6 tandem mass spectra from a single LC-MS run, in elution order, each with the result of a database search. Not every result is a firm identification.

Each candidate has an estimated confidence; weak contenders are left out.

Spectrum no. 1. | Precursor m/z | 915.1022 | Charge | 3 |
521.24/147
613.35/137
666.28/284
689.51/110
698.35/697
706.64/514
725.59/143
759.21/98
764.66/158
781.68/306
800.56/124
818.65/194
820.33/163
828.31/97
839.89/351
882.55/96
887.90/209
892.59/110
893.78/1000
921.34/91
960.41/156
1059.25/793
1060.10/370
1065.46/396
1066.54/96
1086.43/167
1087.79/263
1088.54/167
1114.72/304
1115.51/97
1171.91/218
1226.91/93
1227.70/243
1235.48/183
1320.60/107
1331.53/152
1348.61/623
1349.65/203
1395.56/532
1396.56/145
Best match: [TMT6plex]-SGFP[Oxidation]GETGSP[Oxidation]GIP[Oxidation]GHQGEM[Oxidation]GPLGQR
Est. probability: 35%
Measured neutral mass: 2742.285 Da
Ions assigned:
960.41  y9
613.35  y11++
1395.56  y13
698.35  y13++
839.89  y16++
521.24  b3
820.33  b6
921.34  b7
1065.46  b9
1235.48  b11
1348.61  b12
828.31  b15++
892.59  b16++
1059.25  b19++
1087.79  b20++
689.51  y13-H2O++
1066.54  b9 isotope
1349.65  b12 isotope
1396.56  y13 isotope

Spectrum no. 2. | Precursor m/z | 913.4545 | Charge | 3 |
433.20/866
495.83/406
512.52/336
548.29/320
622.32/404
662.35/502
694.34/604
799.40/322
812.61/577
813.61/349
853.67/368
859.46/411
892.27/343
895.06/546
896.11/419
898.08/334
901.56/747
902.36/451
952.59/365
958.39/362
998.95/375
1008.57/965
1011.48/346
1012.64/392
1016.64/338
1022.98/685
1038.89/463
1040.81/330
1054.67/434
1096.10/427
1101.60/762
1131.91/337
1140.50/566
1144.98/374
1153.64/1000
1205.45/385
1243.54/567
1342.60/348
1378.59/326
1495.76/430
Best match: [TMT6plex]-VSYDLGSGMASVVSNQ[Deamidated]NHNDGK[TMT6plex]
Est. probability: 30%
Other possibilities: [TMT6plex]-VSYDLGSGMASVVSNQN[Deamidated]HNDGK[TMT6plex] (30%); [TMT6plex]-VSYDLGSGMASVVSN[Deamidated]QNHNDGK[TMT6plex] (30%)
Same sequence; the site is what is uncertain.
Organism: Homo sapiens
Measured neutral mass: 2737.342 Da
Ions assigned (top candidate):
433.20  y2
548.29  y3
662.35  y4
799.40  y5
1243.54  y9
622.32  y9++
1342.60  y10
1022.98  y18++
1205.45  y21++
694.34  b4
1008.57  b8
1495.76  b13
1038.89  b18++
1096.10  b19++
1153.64  b20++

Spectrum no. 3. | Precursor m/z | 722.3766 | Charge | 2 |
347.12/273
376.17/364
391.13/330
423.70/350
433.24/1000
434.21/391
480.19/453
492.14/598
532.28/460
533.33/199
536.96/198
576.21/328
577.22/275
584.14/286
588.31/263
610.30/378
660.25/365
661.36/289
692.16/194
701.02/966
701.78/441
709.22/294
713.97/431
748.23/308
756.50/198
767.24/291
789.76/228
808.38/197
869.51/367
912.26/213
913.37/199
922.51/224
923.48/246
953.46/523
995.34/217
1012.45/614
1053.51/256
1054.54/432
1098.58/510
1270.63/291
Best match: NYIMDFQVGK[TMT6plex]
Est. probability: 99%
Modifications: a TMT 6/10/11-plex tag on K10
Elemental formula: C63[13C]4H103N14[15N]O18S
Calculated monoisotopic mass: 1442.7431 Da
Precursor mass error: -3.1 ppm
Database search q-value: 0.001
Organism: Homo sapiens
Measured neutral mass: 1442.739 Da
Order taken from the database: N1-I3, D5-F6
Ions assigned:
376.17  y1
433.24  y2
532.28  y3
660.25  y4
922.51  y6
1053.51  y7
391.13  b3
912.26  b7
767.24  b6-NH3
434.21  y2 isotope
533.33  y3 isotope

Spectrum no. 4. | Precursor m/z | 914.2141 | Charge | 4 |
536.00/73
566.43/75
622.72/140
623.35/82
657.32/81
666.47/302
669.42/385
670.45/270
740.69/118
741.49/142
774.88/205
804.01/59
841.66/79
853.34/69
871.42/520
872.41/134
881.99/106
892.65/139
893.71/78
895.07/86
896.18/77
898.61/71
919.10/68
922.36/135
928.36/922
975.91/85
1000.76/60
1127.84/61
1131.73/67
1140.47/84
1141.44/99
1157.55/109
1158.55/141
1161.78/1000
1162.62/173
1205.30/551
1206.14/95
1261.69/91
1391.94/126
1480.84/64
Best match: [TMT6plex]-AEASSPVPYLSPETNPASSTSAVNHNVNLTNVR as its M+1 isotope
Est. probability: 45%
Other possibilities: [TMT6plex]-AEASSPVPYLSPETN[Deamidated]PASSTSAVNHNVNLTNVR (5%)
A deamidated peptide is hard to tell from a heavier isotope of the unmodified one.
Measured neutral mass: 3652.827 Da (M+1 peak)
Ions assigned (top candidate):
892.65  y17++
1161.78  y22++
774.88  y22+++
1205.30  y23++
804.01  y23+++
841.66  y24+++
1391.94  y26++
928.36  y26+++
871.42  b7
1131.73  b9
1480.84  y28-H2O++
657.32  b5-H2O
853.34  b7-H2O
1261.69  y24++ or y11-H2O
872.41  b7 isotope

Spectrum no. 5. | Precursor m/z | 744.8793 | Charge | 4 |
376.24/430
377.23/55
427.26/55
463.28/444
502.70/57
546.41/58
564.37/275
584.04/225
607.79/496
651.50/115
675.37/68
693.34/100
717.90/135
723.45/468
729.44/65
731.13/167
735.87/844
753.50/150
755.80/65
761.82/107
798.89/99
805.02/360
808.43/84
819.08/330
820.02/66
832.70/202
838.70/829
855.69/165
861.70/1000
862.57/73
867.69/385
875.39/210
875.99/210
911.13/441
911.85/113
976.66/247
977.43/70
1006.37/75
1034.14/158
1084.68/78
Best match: [TMT6plex]-DQLEAHIQAAQAMLAMDTDETSK[TMT6plex] as its M+1 isotope
Est. probability: 99%
Modifications: a TMT 6/10/11-plex tag on the N-terminus and a TMT 6/10/11-plex tag on K23
Elemental formula: C119[13C]8H209N31[15N]2O44S2
Calculated monoisotopic mass: 2974.4782 Da
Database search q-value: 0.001
Organism: Homo sapiens
Measured neutral mass: 2975.488 Da (M+1 peak)
Order taken from the database: D1-A5, H6-Q11
Ions assigned:
376.24  y1
463.28  y2
564.37  y3
693.34  y4
808.43  y5
735.87  y11++
731.13  y18+++
717.90  b11++
753.50  b12++
819.08  b13++
875.39  b14++
911.13  b15++
976.66  b16++
1034.14  b17++
1084.68  b18++
546.41  y3-H2O
675.37  y4-H2O
1006.37  y7-H2O
377.23  y1 isotope

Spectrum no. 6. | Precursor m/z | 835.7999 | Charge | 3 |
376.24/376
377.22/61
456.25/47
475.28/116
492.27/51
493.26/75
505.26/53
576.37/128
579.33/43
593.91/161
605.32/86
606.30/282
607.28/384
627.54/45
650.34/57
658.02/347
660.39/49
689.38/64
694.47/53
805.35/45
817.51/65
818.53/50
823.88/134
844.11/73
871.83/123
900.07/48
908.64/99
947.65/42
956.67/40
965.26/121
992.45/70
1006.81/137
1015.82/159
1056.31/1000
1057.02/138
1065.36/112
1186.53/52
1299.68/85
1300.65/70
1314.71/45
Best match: [TMT6plex]-LISLTDENALSGNEELTVK[TMT6plex] as its M+1 isotope
Est. probability: 75%
Other possibilities: [TMT6plex]-LISLTDENALSGN[Deamidated]EELTVK[TMT6plex] (10%)
A deamidated peptide is hard to tell from a heavier isotope of the unmodified one.
Organism: Homo sapiens
Measured neutral mass: 2504.378 Da (M+1 peak)
Ions assigned (top candidate):
376.24  y1
475.28  y2
576.37  y3
689.38  y4
947.65  y6
456.25  b2
1186.53  b9
593.91  b9++
1299.68  b10
650.34  b10++
844.11  b14++
908.64  b15++
965.26  b16++
1015.82  b17++
1065.36  b18++
1056.31  b18-H2O++
377.22  y1 isotope

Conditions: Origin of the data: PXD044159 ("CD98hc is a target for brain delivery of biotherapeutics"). Derived from Homo sapiens. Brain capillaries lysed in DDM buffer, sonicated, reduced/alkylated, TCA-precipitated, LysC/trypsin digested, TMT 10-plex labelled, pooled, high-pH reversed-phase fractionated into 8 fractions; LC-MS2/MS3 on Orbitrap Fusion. Proteins were digested with trypsin. Spectra were acquired by CID fragmentation; the instrument was Orbitrap Fusion. Fragment m/z values are accurate only to about 0.5.